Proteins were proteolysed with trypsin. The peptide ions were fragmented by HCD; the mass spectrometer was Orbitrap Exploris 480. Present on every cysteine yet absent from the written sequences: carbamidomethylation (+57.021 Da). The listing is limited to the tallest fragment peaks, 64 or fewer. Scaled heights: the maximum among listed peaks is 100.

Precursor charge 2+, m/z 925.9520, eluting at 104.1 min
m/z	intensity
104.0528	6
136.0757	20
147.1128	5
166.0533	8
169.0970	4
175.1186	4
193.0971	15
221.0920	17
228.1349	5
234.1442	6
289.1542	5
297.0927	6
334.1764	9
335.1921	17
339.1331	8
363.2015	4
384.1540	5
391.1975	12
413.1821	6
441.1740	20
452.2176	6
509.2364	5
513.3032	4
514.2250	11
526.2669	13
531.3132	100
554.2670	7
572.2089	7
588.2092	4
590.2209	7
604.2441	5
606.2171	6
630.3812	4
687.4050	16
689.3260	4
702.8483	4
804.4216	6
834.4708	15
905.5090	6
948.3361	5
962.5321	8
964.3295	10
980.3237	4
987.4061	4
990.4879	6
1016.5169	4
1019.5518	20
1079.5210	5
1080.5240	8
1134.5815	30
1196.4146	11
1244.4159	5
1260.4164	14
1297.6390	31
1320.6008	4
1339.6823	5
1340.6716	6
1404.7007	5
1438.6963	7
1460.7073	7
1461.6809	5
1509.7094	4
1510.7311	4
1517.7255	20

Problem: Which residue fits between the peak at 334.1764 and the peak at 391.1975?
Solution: A difference of 57.0211 is observed; it matches glycine (G), residue mass 57.0215.

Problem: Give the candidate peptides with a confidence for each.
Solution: {"GYIGYYDGGAFGVPVTSK": "99%"}

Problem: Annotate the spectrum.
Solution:
531.3132,y5
1297.6390,y13
1134.5815,y12
1019.5518,y11
1517.7255,y15
136.0757,immonium Y
221.0920,b2
335.1921,y3
687.4050,y7
193.0971,a2
834.4708,y8
391.1975,b4
334.1764,b3
962.5321,y10
1460.7073,y14
234.1442,y2
905.5090,y9
147.1128,y1
384.1540,int(GYY)
1320.6008,b13
513.3032,y5-H2O
363.2015,a4
630.3812,y6

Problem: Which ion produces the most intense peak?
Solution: mz=531.3132; ion=y5; description=the last 5 residues (PVTSK), charge 1+